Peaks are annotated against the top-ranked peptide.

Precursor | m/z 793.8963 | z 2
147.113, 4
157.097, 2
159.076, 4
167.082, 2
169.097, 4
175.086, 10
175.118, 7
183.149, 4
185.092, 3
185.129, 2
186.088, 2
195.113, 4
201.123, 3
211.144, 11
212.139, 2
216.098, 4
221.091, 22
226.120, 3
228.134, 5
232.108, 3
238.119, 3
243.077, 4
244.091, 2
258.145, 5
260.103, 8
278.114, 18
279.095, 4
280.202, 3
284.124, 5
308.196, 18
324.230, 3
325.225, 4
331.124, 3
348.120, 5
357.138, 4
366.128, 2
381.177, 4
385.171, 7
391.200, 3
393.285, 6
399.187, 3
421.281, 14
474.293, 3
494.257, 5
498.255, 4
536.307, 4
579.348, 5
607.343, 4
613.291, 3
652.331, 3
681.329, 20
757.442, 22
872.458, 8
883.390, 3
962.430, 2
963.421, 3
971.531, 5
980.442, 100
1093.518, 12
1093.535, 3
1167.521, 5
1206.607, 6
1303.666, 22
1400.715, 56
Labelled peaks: {"y1": 175.118, "y6": 681.329, "y8": 883.390, "y9": 980.442, "y10": 1093.535, "y11": 1206.607, "y12": 1303.666, "y12^2+": 652.331, "y13": 1400.715, "b3": 284.124, "b4": 381.177, "b5": 494.257, "b6": 607.343, "y9-18": 962.430, "y9-17": 963.421, "a2": 159.076, "a6": 579.348, "int PS-28": 157.097, "int PS-18": 167.082, "int AP": 169.097, "int PL-28": 183.149, "int PS": 185.092, "int GQ": 186.088, "int PP": 195.113, "int PL": 211.144, "int GY": 221.091, "int PPL": 308.196, "int PLL": 324.230, "int PPLL": 421.281}
Putative peptide: DAPPLLPSDTGQGYR
Probability correct: 99%
Modified residues: none | From protein: DNA methyltransferase 1-associated protein 1 (DMAP1, Q9NPF5) | Precursor neutral mass: 1585.778 Da | Order taken from the database: D1-A2, S8-D9, T10-Y14

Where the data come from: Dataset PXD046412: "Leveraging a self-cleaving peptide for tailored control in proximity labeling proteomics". The origin of the sample is Homo sapiens. Digestion: trypsin. Acquired on Q Exactive HF. Charge deconvolution was applied to those fragments whose charge was readable.